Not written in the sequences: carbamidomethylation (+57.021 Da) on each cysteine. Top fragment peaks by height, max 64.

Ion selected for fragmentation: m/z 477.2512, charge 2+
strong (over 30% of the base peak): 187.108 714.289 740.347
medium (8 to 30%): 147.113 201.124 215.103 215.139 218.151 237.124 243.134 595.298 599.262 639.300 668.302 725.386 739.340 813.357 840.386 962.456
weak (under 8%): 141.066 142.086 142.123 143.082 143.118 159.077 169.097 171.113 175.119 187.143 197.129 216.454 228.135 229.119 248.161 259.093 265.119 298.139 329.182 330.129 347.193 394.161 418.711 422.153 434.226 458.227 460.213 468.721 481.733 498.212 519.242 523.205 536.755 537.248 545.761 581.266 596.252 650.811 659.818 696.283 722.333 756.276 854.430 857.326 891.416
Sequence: VEYKGETK (60%)
Measured neutral mass: 952.488 Da
Assignments: y1 (147.113), a2 (201.124), b2 (229.119), y2 (248.161), y7-H2O^2 (418.711), y4 (434.226), y6 (725.386), y7 (854.430)

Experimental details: Species: Bos taurus. The sample: material: testes parenchyma. Digestion of the proteins employed trypsin. Acquisition: HCD on Q Exactive.